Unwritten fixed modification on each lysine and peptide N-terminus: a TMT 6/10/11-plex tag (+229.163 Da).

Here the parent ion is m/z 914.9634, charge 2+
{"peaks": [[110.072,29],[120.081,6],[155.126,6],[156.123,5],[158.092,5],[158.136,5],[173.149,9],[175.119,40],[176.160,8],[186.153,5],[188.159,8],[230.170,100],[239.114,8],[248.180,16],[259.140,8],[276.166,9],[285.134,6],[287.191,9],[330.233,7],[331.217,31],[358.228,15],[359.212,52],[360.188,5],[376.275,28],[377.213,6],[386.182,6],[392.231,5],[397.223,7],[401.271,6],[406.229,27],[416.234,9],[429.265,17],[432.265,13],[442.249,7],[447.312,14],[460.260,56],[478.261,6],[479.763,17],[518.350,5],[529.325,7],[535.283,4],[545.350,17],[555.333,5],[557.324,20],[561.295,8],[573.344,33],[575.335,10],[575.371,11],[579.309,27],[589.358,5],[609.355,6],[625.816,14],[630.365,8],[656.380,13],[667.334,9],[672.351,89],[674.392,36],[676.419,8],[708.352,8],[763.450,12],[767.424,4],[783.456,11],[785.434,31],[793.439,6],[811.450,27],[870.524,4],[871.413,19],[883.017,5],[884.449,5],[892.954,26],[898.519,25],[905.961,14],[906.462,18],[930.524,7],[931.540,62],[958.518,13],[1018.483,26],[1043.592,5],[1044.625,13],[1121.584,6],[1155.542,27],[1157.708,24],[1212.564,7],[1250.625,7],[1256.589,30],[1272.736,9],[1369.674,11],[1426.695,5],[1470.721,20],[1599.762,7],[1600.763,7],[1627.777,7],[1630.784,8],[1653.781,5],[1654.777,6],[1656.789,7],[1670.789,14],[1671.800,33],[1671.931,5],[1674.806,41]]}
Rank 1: ETITHFYETTTTR (confidence 0.99)
Formula: C78[13C]4H126N19[15N]O27
Mass error: -4.6 ppm
Intensity explained: 52%
Bond coverage: 12 of 12
Protein: Nebulin (NEB, F6U1P4)
Precursor neutral mass: 1827.912 Da
Residues whose order the peaks leave open: none
Annotated peaks: y1 (175.119) | y2 (276.166) | y3 (377.213) | y4 (478.261) | y5 (579.309) | y6 (708.352) | y7 (871.413) | y8 (1018.483) | y9 (1155.542) | y10 (1256.589) | y11 (1369.674) | y12 (1470.721) | b1 (359.212) | b2 (460.260) | b3 (573.344) | b4 (674.392) | b5 (811.450) | b6 (958.518) | b6^2 (479.763) | b7 (1121.584) | b7^2 (561.295) | b8 (1250.625) | b8^2 (625.816) | y1-NH3 (158.092) | y2-NH3 (259.140) | y3-NH3 (360.188) | b2-H2O (442.249) | b3-H2O (555.333) | b4-H2O (656.380) | b5-H2O (793.439) | b9-H2O^2 (667.334) | a1 (331.217) | a2 (432.265) | a3 (545.350) | a5 (783.456) | a6 (930.524) | precursor-H2O^2 (905.961) | precursor-NH3^2 (906.462) | internal TH (239.114) | internal HF (285.134) | internal THF (386.182) | immonium H (110.072) | immonium F (120.081) | cleaved tag (230.170)
Looks chimeric with: GAAQNIIPASTGAAK (2+, m/z 914.53): b2 (358.228) | y1 (376.275) | b3 (429.265) | y2 (447.312) | y3 (518.350) | b4 (557.324) | y4 (575.371) | y5 (676.419) | y6 (763.450) | y8 (931.540) | y9 (1044.625) | y10 (1157.708)

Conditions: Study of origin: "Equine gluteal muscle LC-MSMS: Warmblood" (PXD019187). Origin (species): Equus caballus. enzyme=trypsin. The instrument in this experiment was Q Exactive HF.